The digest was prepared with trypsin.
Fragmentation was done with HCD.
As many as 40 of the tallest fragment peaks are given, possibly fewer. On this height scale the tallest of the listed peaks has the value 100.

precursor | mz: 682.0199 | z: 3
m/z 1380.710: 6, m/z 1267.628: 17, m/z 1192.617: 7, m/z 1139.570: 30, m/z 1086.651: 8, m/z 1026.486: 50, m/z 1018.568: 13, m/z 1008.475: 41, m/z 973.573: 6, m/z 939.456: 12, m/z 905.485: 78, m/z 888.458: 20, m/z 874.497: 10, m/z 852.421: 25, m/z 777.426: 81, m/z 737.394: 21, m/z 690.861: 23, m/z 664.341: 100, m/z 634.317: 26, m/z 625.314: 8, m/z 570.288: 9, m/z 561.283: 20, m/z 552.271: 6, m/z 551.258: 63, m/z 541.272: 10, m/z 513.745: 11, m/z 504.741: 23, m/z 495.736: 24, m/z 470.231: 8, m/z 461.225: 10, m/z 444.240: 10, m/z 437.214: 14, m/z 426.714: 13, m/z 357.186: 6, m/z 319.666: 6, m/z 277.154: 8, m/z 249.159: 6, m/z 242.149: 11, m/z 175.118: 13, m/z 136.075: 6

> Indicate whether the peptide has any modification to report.
The answer is no.

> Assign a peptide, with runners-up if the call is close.
1. AERPSPVDSSLQLINFDR (almost certain)

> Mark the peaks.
[(175.118, "y(1)"), (242.149, "int. LQ"), (319.666, "b(6)²⁺"), (357.186, "b(3)"), (426.714, "b(8)²⁺"), (437.214, "y(3)"), (444.240, "y(7)-H2O²⁺"), (461.225, "b(9)-H2O²⁺"), (470.231, "b(9)²⁺"), (504.741, "b(10)-H2O²⁺"), (513.745, "b(10)²⁺"), (541.272, "b(5)"), (551.258, "y(4)"), (561.283, "b(11)-H2O²⁺"), (570.288, "b(11)²⁺"), (625.314, "b(12)-H2O²⁺"), (634.317, "b(12)²⁺"), (664.341, "y(5)"), (690.861, "b(13)²⁺"), (737.394, "b(7)"), (777.426, "y(6)"), (852.421, "b(8)"), (888.458, "y(7)-NH3"), (905.485, "y(7)"), (939.456, "b(9)"), (1008.475, "b(10)-H2O"), (1018.568, "y(8)"), (1026.486, "b(10)"), (1139.570, "b(11)"), (1267.628, "b(12)"), (1380.710, "b(13)")]

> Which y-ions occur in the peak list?
y1, y3, y4, y5, y6, y7 and y8.

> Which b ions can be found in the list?
b3, b5, b6, b7, b8, b9, b10, b11, b12 and b13.

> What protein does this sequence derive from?
BY PROTMAP: gi|472585758|gb|EMS23309.1| Ras-like guanine nucleotide exchange factor [Rhodosporidium toruloides NP11] gi|647400555|emb|CDR46122.1| RHTO0S12e00694g1_1 [Rhodosporidium toruloides] (FGENESH: predicted gene_14.243, A0A0K3CQ78, Rhodotorula toruloides), residues 1267 to 1284; number of other genes with the same peptide: 1.